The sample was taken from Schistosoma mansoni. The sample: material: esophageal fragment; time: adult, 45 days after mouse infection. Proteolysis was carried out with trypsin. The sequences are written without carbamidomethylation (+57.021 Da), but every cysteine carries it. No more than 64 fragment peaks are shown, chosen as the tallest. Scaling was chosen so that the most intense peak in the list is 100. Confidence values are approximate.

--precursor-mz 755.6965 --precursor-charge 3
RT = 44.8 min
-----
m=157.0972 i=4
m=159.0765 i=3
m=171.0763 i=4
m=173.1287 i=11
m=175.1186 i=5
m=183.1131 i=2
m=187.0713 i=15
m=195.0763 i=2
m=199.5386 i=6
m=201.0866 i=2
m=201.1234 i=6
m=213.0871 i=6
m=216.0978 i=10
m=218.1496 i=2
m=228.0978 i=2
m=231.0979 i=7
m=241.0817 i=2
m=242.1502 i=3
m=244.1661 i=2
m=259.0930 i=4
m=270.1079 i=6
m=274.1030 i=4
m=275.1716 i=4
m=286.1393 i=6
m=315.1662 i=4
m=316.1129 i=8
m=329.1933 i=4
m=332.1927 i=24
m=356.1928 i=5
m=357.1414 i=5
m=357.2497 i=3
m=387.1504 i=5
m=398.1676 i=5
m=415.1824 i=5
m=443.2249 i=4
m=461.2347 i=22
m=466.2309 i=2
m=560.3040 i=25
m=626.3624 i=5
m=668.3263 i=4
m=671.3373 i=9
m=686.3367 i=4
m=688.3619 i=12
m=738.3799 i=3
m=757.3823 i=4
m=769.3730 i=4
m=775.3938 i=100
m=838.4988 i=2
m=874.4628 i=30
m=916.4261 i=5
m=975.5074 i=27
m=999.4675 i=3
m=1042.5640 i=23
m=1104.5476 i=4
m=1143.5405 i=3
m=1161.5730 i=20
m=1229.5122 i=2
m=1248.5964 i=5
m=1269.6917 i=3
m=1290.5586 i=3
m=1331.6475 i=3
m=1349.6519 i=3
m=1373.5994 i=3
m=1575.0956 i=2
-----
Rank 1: VGEEASLTETSGETVSQVEGGAK 99%
Mods: none
Formula: C92H153N25O41
Share of listed intensity explained: 79%
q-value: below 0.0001
Organism: Schistosoma mansoni
Precursor neutral mass: 2264.068 Da
Order not shown by the fragments: V1-G2, A5-L7, T8-E9, A22-K23
Peak identities:
-----
m=157.0972 i=4 [b2]
m=159.0765 i=3 [int(AS)]
m=171.0763 i=4 [?]
m=173.1287 i=11 [?]
m=175.1186 i=5 [?]
m=183.1131 i=2 [?]
m=187.0713 i=15 [int(GE)]
m=195.0763 i=2 [?]
m=199.5386 i=6 [?]
m=201.0866 i=2 [int(EA)]
m=201.1234 i=6 [y2-NH3]
m=213.0871 i=6 [int(TE-H2O)]
m=216.0978 i=10 [int(SQ)]
m=218.1496 i=2 [y2]
m=228.0978 i=2 [?]
m=231.0979 i=7 [int(TE)]
m=241.0817 i=2 [int(EE-H2O)]
m=242.1502 i=3 [?]
m=244.1661 i=2 [?]
m=259.0930 i=4 [int(EE)]
m=270.1079 i=6 [?]
m=274.1030 i=4 [int(SGE)]
m=275.1716 i=4 [y3]
m=286.1393 i=6 [b3]
m=315.1662 i=4 [y4-NH3]
m=316.1129 i=8 [int(GEE)]
m=329.1933 i=4 [?]
m=332.1927 i=24 [y4]
m=356.1928 i=5 [?]
m=357.1414 i=5 [?]
m=357.2497 i=3 [?]
m=387.1504 i=5 [int(GEEA)]
m=398.1676 i=5 [?]
m=415.1824 i=5 [b4]
m=443.2249 i=4 [y5-H2O]
m=461.2347 i=22 [y5]
m=466.2309 i=2 [?]
m=560.3040 i=25 [y6]
m=626.3624 i=5 [?]
m=668.3263 i=4 [b7-H2O]
m=671.3373 i=9 [y7-NH3]
m=686.3367 i=4 [b7]
m=688.3619 i=12 [y7]
m=738.3799 i=3 [?]
m=757.3823 i=4 [y8-H2O]
m=769.3730 i=4 [b8-H2O]
m=775.3938 i=100 [y8]
m=838.4988 i=2 [?]
m=874.4628 i=30 [y9]
m=916.4261 i=5 [b9]
m=975.5074 i=27 [y10]
m=999.4675 i=3 [b10-H2O]
m=1042.5640 i=23 [?]
m=1104.5476 i=4 [y11]
m=1143.5405 i=3 [?]
m=1161.5730 i=20 [y12]
m=1229.5122 i=2 [?]
m=1248.5964 i=5 [y13]
m=1269.6917 i=3 [?]
m=1290.5586 i=3 [b13]
m=1331.6475 i=3 [y14-H2O]
m=1349.6519 i=3 [y14]
m=1373.5994 i=3 [b14-H2O]
m=1575.0956 i=2 [?]
-----